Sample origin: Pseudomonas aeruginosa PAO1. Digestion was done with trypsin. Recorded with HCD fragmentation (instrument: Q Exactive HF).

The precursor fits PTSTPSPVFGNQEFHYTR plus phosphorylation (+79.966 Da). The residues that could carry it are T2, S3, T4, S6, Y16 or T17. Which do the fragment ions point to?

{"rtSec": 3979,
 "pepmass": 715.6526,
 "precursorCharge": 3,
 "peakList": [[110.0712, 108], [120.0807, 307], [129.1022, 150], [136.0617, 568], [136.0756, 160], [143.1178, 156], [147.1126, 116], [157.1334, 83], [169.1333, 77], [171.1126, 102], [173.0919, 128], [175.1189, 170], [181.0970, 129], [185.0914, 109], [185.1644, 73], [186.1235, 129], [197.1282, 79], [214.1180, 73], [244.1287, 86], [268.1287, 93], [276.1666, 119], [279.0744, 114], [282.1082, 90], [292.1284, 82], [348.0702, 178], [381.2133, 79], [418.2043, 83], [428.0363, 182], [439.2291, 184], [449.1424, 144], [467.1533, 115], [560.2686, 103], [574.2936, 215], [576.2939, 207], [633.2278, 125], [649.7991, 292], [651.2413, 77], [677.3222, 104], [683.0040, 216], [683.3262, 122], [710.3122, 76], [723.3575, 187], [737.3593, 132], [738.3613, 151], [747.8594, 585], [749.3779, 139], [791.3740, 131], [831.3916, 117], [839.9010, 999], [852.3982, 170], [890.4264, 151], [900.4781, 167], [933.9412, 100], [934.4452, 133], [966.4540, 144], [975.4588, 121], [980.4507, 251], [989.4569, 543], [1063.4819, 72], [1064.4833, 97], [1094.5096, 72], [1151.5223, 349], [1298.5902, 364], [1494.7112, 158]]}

Supporting ion data: b2 at 279.0744 and y16++ at 933.9412. Fit: T2, not S3. T2, not T4, is consistent with b2 at 279.0744, y15++ at 890.4264 and y16++ at 933.9412. When tested against y13++ at 791.3740, y14++ at 839.9010 and y15++ at 890.4264, the placement at T2 holds and the placement at S6 does not. PT[Phospho]STPSPVFGNQEFHYTR, with T2 as the site.

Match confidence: confident, 99%
Interpreted peaks: 110.0712 = imm H, 120.0807 = imm F, 136.0756 = imm Y, 169.1333 = internal PV-CO, 175.1189 = y1, 181.0970 = b2-H3PO4, 185.0914 = internal PS, 197.1282 = internal PV, 268.1287 = b3-H3PO4, 276.1666 = y2, 279.0744 = b2, 381.2133 = internal PSPV, 439.2291 = y3, 449.1424 = b4-H2O, 467.1533 = b4, 576.2939 = y4, 633.2278 = b6-H2O, 649.7991 = y10++, 651.2413 = b6, 723.3575 = y5, 747.8594 = y12++, 749.3779 = b8-H3PO4, 791.3740 = y13++, 831.3916 = y14-NH3++, 839.9010 = y14++, 852.3982 = y6, 890.4264 = y15++, 933.9412 = y16++, 934.4452 = y16++ isotope, 975.4588 = y17-H3PO4++, 980.4507 = y7, 1094.5096 = y8, 1151.5223 = y9, 1298.5902 = y10, 1494.7112 = y12